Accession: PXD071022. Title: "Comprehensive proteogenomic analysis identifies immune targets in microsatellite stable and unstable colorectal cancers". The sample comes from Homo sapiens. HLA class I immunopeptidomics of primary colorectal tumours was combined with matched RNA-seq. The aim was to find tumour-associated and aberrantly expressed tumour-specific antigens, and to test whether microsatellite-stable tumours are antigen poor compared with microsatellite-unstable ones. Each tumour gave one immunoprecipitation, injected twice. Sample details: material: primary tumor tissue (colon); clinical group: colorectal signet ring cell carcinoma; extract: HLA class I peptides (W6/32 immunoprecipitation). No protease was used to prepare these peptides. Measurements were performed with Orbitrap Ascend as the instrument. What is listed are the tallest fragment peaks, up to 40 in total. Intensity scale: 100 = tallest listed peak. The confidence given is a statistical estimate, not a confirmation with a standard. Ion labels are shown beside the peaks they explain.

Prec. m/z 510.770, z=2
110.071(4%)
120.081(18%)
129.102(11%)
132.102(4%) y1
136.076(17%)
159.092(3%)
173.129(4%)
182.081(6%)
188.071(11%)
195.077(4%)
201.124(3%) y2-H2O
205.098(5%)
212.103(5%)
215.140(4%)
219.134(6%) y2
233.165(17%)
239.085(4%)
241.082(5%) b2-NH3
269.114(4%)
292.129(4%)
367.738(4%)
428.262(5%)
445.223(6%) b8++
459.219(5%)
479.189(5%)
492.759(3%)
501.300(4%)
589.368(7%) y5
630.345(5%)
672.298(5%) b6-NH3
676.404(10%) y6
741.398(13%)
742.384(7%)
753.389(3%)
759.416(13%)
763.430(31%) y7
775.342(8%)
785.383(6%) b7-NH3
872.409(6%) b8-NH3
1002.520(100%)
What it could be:
#1 QESSTRLSL - 99%
Calculated mass: 1019.5247 Da | Explained intensity: 23% | Cleavages seen: 5 of 8 | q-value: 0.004 | From protein: FK506-binding protein 15 (FKBP15, Q5T1M5) | Species: Homo sapiens